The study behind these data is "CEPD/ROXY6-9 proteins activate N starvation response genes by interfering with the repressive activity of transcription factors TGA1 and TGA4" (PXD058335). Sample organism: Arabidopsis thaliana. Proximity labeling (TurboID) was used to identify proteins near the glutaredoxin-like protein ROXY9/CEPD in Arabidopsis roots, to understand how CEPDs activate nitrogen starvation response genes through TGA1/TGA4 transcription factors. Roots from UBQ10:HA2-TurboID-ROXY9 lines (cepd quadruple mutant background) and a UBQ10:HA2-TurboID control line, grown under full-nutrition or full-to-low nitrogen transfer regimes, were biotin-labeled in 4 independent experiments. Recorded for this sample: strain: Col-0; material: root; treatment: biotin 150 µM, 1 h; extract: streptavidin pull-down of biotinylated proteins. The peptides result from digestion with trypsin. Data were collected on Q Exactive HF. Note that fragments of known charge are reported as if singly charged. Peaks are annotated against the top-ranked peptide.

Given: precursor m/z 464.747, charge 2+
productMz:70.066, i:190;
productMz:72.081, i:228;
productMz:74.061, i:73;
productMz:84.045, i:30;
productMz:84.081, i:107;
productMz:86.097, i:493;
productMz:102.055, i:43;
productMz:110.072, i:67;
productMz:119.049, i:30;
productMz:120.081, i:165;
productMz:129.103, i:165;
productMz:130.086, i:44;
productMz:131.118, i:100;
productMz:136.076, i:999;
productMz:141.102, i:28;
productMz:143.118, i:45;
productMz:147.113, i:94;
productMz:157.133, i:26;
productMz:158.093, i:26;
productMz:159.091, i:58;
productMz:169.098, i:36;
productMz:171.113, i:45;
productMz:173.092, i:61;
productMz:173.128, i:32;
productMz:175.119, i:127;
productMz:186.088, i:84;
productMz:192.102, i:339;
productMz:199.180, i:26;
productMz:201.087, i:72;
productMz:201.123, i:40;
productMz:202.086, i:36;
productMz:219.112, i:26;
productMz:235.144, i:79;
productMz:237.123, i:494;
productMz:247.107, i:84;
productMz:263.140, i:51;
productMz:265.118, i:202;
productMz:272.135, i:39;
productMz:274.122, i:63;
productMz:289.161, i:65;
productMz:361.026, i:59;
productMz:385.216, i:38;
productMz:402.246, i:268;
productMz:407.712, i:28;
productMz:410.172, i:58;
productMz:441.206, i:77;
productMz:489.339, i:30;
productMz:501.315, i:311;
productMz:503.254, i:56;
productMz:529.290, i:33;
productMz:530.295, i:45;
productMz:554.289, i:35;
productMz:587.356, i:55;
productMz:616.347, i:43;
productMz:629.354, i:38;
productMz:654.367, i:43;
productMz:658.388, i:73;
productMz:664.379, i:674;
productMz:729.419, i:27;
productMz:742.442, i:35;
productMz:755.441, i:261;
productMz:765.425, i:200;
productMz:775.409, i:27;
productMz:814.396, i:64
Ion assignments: 175.119 [y1], 289.161 [y2], 402.246 [y3], 501.315 [y4], 664.379 [y5], 765.425 [y6], 265.118 [b2], 158.093 [y1-NH3], 272.135 [y2-NH3], 385.216 [y3-NH3], 247.107 [b2-H2O], 410.172 [b3-H2O], 237.123 [a2], 235.144 [int(YV-CO)], 263.140 [int(YV)], 72.081 [imm(V)], 74.061 [imm(T)], 86.097 [imm(L/I)], 136.076 [imm(Y)]
Likeliest peptide: YTYVLNR
Assignment confidence: very high, 99%
Calculated mass: 927.4814 Da; Explained intensity: 59%; Bonds covered: 6 of 6; Precursor neutral mass: 927.479 Da; Order not shown by the fragments: none